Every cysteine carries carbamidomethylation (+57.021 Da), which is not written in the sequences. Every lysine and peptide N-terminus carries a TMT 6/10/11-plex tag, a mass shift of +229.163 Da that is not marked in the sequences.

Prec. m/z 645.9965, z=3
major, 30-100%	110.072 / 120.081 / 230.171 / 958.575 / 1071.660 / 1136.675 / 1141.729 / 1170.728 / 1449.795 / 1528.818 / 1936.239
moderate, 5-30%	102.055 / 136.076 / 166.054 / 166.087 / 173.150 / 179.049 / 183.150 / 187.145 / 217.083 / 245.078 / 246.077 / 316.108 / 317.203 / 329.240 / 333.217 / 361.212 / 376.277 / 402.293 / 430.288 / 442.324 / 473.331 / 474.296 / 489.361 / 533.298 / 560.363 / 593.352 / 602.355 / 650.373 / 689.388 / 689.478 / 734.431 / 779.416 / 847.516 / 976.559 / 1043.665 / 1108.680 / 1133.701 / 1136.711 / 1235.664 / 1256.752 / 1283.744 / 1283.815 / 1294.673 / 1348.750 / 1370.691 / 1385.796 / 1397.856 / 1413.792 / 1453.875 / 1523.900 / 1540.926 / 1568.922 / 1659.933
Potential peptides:
1) SIYGEKFEDENF, 0.90
Mods: only the fixed ones
Formula: C83[13C]8H132N16[15N]2O28
Theoretical neutral mass: 1934.9668 Da
Error: +0.5 ppm
Matched intensity: 32%
Bonds covered: 8 of 11
Measured neutral mass: 1934.968 Da
Peak identities: 102.055 imm E | 120.081 imm F | 136.076 imm Y | 166.087 y(1)+ | 230.171 intact tag | 317.203 b(1)+ | 402.293 a(2)+ | 430.288 b(2)+ | 593.352 b(3)+ | 650.373 b(4)+ | 779.416 b(5)+ | 1108.680 a(6)+ | 1136.675 b(6)+ | 1283.744 b(7)+

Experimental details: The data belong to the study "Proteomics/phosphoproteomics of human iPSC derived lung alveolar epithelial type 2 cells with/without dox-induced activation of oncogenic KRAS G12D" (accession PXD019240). This sample is of Homo sapiens origin. Recorded for this sample: strain: iPSC line with NKX2-1 GFP and SFTPC tdTomato reporters; material: iPSC-derived alveolar epithelial type 2 cells; genotype: doxycycline-inducible KRAS G12D in AAVS1; extract: whole proteome; tmt mix: doxycycline vs vehicle. Cleaved with trypsin. Run on Q Exactive HF-X. Charge deconvolution was applied to those fragments whose charge was readable.